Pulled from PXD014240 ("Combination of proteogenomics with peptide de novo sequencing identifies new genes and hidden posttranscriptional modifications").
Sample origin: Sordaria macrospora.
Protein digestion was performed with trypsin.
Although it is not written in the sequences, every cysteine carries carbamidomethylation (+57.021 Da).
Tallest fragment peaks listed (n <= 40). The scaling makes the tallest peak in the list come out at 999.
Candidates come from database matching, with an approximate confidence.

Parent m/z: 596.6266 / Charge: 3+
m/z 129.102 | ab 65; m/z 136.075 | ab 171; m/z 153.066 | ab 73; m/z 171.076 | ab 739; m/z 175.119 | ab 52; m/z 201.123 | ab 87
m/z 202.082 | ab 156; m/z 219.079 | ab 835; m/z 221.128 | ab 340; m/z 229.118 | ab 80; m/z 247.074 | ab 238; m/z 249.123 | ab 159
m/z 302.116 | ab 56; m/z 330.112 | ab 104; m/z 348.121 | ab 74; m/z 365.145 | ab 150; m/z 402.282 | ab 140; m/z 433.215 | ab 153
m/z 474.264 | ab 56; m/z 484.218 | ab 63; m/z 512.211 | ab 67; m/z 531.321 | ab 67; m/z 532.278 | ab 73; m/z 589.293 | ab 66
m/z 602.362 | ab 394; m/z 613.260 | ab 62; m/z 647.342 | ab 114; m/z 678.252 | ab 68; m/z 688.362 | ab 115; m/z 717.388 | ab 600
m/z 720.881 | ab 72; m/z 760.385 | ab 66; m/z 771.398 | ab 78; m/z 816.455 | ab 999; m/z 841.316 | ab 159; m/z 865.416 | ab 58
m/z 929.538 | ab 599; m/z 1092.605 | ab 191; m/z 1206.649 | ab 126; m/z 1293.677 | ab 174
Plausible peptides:
1) DMTFSNYIVDAEVRK - confident
Modifications: none | Chemical formula: C78H122N20O26S | Error: +1.1 ppm | Share of listed intensity explained: 79% | Taxon: Sordaria macrospora
Annotation: 816.455 [y7], 219.079 [a2], 717.388 [y6], 929.538 [y8], 602.362 [y5], 221.128 [int TF-CO], 247.074 [b2], 1092.605 [y9], 1293.677 [y11], 136.075 [imm(Y)], 841.316 [b7-H2O], 249.123 [int TF], 202.082 [int SN], 365.145 [int SNY], 402.282 [y3], 1206.649 [y10], 647.342 [y11++], 330.112 [b3-H2O], 201.123 [int EV-CO], 229.118 [int EV], 771.398 [y13++], 348.121 [b3], 720.881 [y12++], 678.252 [b6-H2O], 512.211 [int FSNY], 531.321 [y4], 129.102 [y1-H2O]